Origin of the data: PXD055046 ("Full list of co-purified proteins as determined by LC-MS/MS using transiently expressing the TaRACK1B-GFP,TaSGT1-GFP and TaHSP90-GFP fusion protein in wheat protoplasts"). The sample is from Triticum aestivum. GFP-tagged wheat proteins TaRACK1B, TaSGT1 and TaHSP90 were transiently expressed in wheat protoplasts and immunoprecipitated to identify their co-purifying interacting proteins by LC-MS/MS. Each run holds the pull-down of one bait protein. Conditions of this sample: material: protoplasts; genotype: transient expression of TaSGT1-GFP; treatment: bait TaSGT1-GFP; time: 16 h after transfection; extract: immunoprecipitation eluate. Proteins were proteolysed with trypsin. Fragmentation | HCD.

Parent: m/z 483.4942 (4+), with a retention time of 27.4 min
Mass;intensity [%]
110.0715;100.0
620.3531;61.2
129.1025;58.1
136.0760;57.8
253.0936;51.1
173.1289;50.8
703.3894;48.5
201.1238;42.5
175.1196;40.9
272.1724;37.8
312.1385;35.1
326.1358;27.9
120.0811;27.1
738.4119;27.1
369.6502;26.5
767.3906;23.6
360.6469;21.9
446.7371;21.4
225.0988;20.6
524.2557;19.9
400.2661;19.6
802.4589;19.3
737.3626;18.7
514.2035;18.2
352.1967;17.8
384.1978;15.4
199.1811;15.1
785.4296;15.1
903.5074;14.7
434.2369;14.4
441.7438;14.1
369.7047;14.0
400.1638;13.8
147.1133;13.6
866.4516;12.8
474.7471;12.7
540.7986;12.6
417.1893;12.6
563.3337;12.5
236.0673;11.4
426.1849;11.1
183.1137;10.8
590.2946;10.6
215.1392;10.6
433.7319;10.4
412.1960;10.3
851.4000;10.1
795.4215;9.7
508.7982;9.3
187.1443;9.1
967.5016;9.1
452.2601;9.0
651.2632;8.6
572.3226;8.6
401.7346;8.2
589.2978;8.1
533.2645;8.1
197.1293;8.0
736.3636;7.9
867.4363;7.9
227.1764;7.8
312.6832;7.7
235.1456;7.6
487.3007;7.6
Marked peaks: y_1 (175.1196), y_2 (272.1724), y_3 (400.2661), y_4 (563.3337), y_5 (620.3531), y_6 (767.3906), y_6^2 (384.1978), y_7 (866.4516), y_7^2 (433.7319), y_8 (967.5016), y_9^2 (540.7986), b_2 (253.0936), b_3 (400.1638), b_4 (514.2035), b_5 (651.2632), b_5^2 (326.1358), b_6^2 (369.6502), b_7^2 (426.1849), b_9^2 (533.2645), y_6-CH4SO (703.3894), y_6-CH4SO^2 (352.1967), y_7-CH4SO (802.4589), y_7-CH4SO^2 (401.7346), y_8-CH4SO (903.5074), y_9-CH4SO^2 (508.7982), b_6-H2O^2 (360.6469), b_7-H2O^2 (417.1893), b_9-H2O^2 (524.2557), a_2 (225.0988), int(SI-CO) (173.1289), int(SI-H2O) (183.1137), int(LT-CO) (187.1443), int(LT-H2O) (197.1293), int(IL-CO) (199.1811), int(SI) (201.1238), int(LT) (215.1392), int(IL) (227.1764), Imm-H (110.0715), Imm-F (120.0811), Imm-Y (136.0760)
Ranked matches:
#1 DHFNHSILTVM[+15.9949]GYKPR [99%]
Mods: oxidation on M11
Error: -2.2 ppm
Matched intensity: 73%
Backbone bonds with an ion: 14 of 15
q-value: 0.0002
Precursor neutral mass: 1929.948 Da
Stretches of unproven order: D1-H2